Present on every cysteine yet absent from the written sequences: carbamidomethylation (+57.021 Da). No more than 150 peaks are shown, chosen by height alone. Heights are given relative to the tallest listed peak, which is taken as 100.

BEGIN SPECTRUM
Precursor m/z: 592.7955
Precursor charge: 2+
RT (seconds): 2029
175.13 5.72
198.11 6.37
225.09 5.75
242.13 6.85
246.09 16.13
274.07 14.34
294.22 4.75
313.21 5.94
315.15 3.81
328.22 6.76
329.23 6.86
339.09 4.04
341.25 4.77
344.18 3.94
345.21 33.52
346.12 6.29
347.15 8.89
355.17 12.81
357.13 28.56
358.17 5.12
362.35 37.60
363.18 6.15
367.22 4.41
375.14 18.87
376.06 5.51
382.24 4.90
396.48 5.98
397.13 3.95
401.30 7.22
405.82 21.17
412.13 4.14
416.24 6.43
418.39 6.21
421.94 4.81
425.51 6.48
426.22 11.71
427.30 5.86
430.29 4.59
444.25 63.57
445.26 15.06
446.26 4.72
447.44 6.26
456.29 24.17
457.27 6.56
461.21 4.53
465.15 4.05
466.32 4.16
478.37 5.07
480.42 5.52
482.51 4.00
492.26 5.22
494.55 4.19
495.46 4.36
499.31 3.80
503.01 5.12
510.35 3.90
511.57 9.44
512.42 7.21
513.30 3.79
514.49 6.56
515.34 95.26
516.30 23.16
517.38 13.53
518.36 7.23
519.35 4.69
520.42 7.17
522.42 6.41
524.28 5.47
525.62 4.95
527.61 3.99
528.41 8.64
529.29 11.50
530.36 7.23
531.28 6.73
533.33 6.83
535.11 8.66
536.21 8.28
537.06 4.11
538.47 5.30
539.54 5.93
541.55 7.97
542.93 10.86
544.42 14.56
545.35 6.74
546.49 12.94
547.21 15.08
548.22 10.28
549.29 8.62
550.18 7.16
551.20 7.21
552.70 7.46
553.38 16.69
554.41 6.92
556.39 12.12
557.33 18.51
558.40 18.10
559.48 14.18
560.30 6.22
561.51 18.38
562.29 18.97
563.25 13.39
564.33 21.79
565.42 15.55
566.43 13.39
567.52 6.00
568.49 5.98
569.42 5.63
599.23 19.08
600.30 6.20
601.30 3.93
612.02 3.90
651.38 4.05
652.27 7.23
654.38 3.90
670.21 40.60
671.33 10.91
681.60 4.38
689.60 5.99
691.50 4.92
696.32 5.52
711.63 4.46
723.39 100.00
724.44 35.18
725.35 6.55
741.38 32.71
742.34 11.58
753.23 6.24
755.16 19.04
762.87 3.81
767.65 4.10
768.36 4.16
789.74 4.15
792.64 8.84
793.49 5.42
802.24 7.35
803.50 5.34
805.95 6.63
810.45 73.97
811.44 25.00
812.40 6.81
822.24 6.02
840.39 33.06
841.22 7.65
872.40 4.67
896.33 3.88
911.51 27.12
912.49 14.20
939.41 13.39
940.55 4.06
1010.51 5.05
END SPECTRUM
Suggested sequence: [Formyl]-GGMTSHAAVVAR
Confidence: very likely, 90%
Modified residues: formylation on the N-terminus
Calculated mass: 1183.5768 Da
Mass error: -0.3 ppm
Share of listed intensity explained: 52%
Bond coverage: 9 of 11
Marked peaks: 175.13 = y1 | 246.09 = a3 or y2 | 274.07 = b3 | 328.22 = y3-NH3 | 345.21 = y3 | 347.15 = a4 | 357.13 = b4-H2O | 358.17 = b4-H2O isotope | 362.35 = y7 2+ | 375.14 = b4 | 376.06 = b4 isotope | 405.82 = y8 2+ | 426.22 = y4-H2O | 444.25 = y4 | 445.26 = y4 isotope | 456.29 = y9 2+ | 515.34 = y5 | 516.30 = y5 isotope | 599.23 = b6 | 600.30 = b6 isotope | 652.27 = b7-H2O | 670.21 = b7 | 671.33 = b7 isotope | 723.39 = y7 | 724.44 = y7 isotope | 741.38 = b8 | 742.34 = b8 isotope | 810.45 = y8 | 811.44 = y8 isotope | 840.39 = b9 | 841.22 = b9 isotope | 911.51 = y9 | 912.49 = y9 isotope | 939.41 = b10 | 940.55 = b10 isotope | 1010.51 = b11

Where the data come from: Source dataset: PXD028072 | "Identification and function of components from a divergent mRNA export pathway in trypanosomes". The sample is from Trypanosoma cruzi Dm28c. Experimental condition: strain: Dm28c; genotype: wild type. The protein sample was treated with trypsin for digestion. The peptides were measured on LTQ Orbitrap XL ETD. Fragment masses are of low resolution, good to about 0.5 m/z.